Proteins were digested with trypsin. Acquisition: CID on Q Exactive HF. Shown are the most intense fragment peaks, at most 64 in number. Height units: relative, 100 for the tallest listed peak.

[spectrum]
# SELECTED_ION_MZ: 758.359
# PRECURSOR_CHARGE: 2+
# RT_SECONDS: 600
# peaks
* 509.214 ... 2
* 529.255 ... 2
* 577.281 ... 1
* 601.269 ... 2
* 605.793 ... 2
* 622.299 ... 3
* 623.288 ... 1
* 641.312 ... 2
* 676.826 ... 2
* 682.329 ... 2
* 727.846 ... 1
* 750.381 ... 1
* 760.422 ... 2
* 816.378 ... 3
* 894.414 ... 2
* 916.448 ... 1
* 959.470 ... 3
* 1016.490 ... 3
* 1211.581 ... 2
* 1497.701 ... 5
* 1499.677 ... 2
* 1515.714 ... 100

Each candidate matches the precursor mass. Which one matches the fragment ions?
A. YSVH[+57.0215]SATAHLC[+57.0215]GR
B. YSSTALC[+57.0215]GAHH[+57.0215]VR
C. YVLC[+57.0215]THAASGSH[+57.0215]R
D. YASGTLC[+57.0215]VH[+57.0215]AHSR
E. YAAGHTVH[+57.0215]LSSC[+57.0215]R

Answer: E
Matched b and y fragment ions: 1 for A, 1 for B, 2 for C, 2 for D and 10 for E.

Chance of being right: 90%
What each peak is: 509.214 [y4] | 577.281 [y9++] | 601.269 [b6] | 605.793 [y10++] | 622.299 [y5] | 641.312 [y11++] | 676.826 [y12++] | 682.329 [b7-H2O] | 816.378 [y6] | 894.414 [b8] | 1016.490 [y8] | 1515.714 [precursor]